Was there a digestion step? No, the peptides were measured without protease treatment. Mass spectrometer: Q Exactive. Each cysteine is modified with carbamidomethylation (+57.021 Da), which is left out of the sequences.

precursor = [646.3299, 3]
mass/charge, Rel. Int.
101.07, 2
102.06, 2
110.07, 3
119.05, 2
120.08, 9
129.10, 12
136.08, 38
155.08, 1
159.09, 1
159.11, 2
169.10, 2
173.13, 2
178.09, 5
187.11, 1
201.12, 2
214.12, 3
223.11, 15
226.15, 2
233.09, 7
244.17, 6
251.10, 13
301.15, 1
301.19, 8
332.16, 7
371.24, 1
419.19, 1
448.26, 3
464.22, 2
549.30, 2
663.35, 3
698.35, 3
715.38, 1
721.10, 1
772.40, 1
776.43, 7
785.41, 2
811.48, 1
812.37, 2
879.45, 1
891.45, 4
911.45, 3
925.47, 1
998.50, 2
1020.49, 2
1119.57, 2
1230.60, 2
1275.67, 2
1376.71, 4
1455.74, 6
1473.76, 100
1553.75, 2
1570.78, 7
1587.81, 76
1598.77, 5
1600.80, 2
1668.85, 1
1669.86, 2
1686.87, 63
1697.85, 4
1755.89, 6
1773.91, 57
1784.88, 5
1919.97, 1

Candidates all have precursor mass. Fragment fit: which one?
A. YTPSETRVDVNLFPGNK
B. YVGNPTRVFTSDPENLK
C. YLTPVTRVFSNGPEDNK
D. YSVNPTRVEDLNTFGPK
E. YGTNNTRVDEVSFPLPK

Select D (YSVNPTRVEDLNTFGPK).

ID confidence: confident
Identified fragments: E immonium = 102.06, F immonium = 120.08, y1-H2O = 129.10, Y immonium = 136.08, int. GP = 155.08, int. SV-CO = 159.11, int. SV-H2O = 169.10, int. SV = 187.11, int. VN = 214.12, a2 = 223.11, y2-H2O = 226.15, b2-H2O = 233.09, y2 = 244.17, b2 = 251.10, int. SVN = 301.15, y3 = 301.19, b3-H2O = 332.16, y4 = 448.26, b4 = 464.22, y5 = 549.30, y6 = 663.35, y7 = 776.43, y14-H2O²⁺ = 785.41, y8 = 891.45, y9 = 1020.49, y10 = 1119.57, y11 = 1275.67, y12 = 1376.71, y13-H2O = 1455.74, y13 = 1473.76, y14-NH3 = 1570.78, y14 = 1587.81, y15-H2O = 1668.85, y15-NH3 = 1669.86, y15 = 1686.87, y16-H2O = 1755.89, y16 = 1773.91